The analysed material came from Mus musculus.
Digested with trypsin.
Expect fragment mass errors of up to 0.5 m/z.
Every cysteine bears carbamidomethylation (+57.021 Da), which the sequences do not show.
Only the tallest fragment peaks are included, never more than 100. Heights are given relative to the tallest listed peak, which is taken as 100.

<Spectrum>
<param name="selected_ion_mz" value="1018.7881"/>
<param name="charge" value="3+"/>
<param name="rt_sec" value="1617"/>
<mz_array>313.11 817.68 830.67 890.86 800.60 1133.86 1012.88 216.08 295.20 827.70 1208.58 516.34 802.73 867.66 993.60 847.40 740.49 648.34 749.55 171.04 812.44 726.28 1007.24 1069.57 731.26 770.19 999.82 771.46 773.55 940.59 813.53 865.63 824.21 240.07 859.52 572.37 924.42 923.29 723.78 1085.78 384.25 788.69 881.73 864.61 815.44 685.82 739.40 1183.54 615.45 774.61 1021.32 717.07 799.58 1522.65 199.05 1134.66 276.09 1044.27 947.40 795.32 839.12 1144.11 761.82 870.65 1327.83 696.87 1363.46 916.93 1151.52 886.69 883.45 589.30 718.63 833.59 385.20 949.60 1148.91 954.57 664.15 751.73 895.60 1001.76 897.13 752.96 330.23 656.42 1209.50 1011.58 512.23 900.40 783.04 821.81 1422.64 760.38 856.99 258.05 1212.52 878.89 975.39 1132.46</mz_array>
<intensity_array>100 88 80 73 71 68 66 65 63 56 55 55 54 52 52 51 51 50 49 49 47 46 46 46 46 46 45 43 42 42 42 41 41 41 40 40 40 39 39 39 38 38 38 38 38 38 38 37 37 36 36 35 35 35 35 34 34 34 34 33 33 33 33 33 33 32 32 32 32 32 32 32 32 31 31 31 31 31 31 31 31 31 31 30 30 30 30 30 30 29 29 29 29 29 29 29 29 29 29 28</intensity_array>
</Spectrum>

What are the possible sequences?
QSNASSDVEVEEKETNVSKEDTDQEEK
Assignment confidence: very high, 99%

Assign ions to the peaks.
216.08 = b2, 276.09 = y2, 330.23 = b3, 648.34 = y5, 749.55 = y6, 761.82 = y13 2+, 817.68 = b15 2+, 821.81 = y21-H2O 3+ or y21-NH3 3+, 827.70 = y21 3+, 864.61 = y7, 890.86 = y15 2+, 900.40 = b9-H2O, 947.40 = y25 3+, 975.39 = y8-H2O, 993.60 = y8, 1012.88 = precursor-H2O 3+, 1133.86 = y19 2+, 1183.54 = y20 2+, 1208.58 = y10, 1209.50 = y10 M+1, 1327.83 = y23 2+, 1363.46 = y24 2+, 1522.65 = y13

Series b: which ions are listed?
b2, b3 and b15.